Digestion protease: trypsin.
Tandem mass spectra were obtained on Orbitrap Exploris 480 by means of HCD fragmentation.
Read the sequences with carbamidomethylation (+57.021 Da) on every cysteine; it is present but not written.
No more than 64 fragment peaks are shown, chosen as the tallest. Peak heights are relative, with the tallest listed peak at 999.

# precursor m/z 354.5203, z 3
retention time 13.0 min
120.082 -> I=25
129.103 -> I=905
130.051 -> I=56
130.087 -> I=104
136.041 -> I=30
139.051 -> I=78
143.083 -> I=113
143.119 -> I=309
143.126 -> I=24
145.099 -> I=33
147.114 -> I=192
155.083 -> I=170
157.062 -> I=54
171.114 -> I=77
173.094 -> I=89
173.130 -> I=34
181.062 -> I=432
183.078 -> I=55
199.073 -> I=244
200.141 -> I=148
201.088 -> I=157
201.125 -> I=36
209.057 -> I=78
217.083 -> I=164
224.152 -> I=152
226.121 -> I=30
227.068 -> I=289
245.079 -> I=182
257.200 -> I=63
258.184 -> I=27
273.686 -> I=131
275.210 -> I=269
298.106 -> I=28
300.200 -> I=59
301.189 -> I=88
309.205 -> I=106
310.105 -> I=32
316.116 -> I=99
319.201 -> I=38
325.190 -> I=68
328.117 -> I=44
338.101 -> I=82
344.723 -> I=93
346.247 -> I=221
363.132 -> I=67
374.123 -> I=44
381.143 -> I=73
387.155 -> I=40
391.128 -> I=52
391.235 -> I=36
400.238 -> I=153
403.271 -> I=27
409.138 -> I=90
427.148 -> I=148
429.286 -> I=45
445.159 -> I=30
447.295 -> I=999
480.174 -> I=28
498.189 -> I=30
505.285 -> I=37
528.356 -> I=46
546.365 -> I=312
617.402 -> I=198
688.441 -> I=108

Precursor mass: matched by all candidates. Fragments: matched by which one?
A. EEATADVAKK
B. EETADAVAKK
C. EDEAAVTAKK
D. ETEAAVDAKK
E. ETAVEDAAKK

C (EDEAAVTAKK).

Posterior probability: 99%
Peak identities: 147.114 -> y1 | 275.210 -> y2 | 346.247 -> y3 | 447.295 -> y4 | 224.152 -> y4 2+ | 546.365 -> y5 | 273.686 -> y5 2+ | 617.402 -> y6 | 309.205 -> y6 2+ | 688.441 -> y7 | 344.723 -> y7 2+ | 245.079 -> b2 | 374.123 -> b3 | 445.159 -> b4 | 129.103 -> y1-H2O | 130.087 -> y1-NH3 | 257.200 -> y2-H2O | 258.184 -> y2-NH3 | 429.286 -> y4-H2O | 528.356 -> y5-H2O | 300.200 -> y6-H2O 2+ | 400.238 -> y8-H2O 2+ | 227.068 -> b2-H2O | 427.148 -> b4-H2O | 498.189 -> b5-H2O | 217.083 -> a2 | 143.083 -> AA internal | 143.119 -> AV-CO internal | 145.099 -> TA-CO internal | 155.083 -> TA-H2O internal | 171.114 -> AV internal | 173.094 -> TA internal | 173.130 -> VT-CO internal | 183.078 -> EA-H2O internal | 200.141 -> AK internal | 201.088 -> EA internal | 201.125 -> VT internal | 298.106 -> DEA-H2O internal | 301.189 -> TAK internal | 316.116 -> DEA internal | 387.155 -> DEAA internal